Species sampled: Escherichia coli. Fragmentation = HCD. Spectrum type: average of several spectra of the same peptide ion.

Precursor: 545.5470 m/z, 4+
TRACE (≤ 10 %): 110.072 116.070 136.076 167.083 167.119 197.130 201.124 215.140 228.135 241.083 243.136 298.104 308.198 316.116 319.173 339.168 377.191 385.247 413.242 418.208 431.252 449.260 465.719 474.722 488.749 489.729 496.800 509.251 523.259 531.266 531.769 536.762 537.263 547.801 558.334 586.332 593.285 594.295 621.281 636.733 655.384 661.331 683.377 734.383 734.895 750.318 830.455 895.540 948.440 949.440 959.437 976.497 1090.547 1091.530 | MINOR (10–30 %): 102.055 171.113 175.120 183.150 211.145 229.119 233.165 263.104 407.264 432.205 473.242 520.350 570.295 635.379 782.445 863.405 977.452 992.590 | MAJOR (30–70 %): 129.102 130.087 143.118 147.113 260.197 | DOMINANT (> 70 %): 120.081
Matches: {"LGIEEGIELNPPLFDLFLK with a sodium ion in place of a proton (+21.982 Da); the site is not settled": "near certain, 99%"}
Organism: Escherichia coli
Assignments:
102.055 E immonium
120.081 F immonium
129.102 y1-H2O
130.087 y1-NH3
143.118 a2
147.113 y1
171.113 b2
183.150 internal-PL-CO
201.124 internal-DL-CO
211.145 internal-PL
215.140 internal-IE-CO
228.135 internal-LN
229.119 internal-DL
243.136 internal-IE
260.197 y2
263.104 internal-FD
298.104 internal-EEG-H2O
308.198 internal-PPL
316.116 internal-EEG
385.247 a4
407.264 y3
413.242 b4
473.242 internal-PLFD
496.800 y8 2+
520.350 y4
523.259 internal-FDLF
570.295 internal-PPLFD
586.332 internal-PLFDL
635.379 y5
683.377 internal-PPLFDL
734.383 y12 2+
734.895 y12 2+ 13C
782.445 y6
863.405 b8
895.540 y7
976.497 b9
992.590 y8
1090.547 b10